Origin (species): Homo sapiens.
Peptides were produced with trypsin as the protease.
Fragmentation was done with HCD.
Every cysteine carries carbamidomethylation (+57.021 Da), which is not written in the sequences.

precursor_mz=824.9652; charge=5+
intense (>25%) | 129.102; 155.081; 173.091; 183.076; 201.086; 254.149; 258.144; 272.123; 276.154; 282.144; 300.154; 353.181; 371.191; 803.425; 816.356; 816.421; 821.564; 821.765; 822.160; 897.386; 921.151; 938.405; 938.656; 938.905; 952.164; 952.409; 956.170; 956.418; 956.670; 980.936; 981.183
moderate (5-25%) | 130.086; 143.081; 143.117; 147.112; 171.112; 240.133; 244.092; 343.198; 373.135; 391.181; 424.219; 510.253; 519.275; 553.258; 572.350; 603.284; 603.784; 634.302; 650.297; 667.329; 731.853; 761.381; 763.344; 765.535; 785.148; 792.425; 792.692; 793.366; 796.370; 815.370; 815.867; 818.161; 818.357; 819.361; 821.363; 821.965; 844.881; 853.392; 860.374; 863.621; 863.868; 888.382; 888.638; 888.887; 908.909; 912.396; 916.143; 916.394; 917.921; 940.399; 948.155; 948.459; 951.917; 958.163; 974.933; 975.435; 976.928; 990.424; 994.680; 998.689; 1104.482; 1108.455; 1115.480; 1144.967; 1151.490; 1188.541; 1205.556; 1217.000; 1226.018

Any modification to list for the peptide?
No modifications to list.

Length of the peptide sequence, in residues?
The peptide is 36 residues long.

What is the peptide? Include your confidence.
EAVAAEVKNEEEDQKEDEEDQNEEKGEAGKEDKDEK, 99%

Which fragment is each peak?
- b2, 201.086
- y1-H2O, 129.102
- y2, 276.154
- a2, 173.091
- b4-H2O, 353.181
- y2-H2O, 258.144
- b3-H2O, 282.144
- parent-NH3^5, 821.564
- b2-H2O, 183.076
- parent-NH3^5 isotope, 821.765
- b4, 371.191
- internal AAE, 272.123
- b3, 300.154
- parent-NH3^5 3rd isotope, 822.160
- parent-H2O^5, 821.363
- y15^2, 853.392
- y16-NH3^2, 908.909
- y21^2, 1226.018
- y1, 147.112
- y17^2 isotope, 975.435
- y9^2, 510.253
- y4, 519.275
- b5-H2O, 424.219
- parent-NH3^5 2nd isotope, 821.965
- y11, 1205.556
- y11^2 isotope, 603.784
- y5, 634.302
- y22^3, 860.374
- y12^2, 667.329
- y8, 948.459
- y6, 763.344
- y14^2, 796.370
- y11^2, 603.284
- y3, 391.181
- y21-H2O^2, 1217.000
- y11-NH3, 1188.541
- y17^2, 974.933
- a4, 343.198
- y15-NH3^2, 844.881
- y1-NH3, 130.086
- y28^3, 1108.455
- internal NEE, 373.135
- y13^2, 731.853
- b12^2, 650.297
- b6-H2O, 553.258

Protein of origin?
High mobility group nucleosome-binding domain-containing protein 5 (HMGN5, P82970), residues 117 to 152.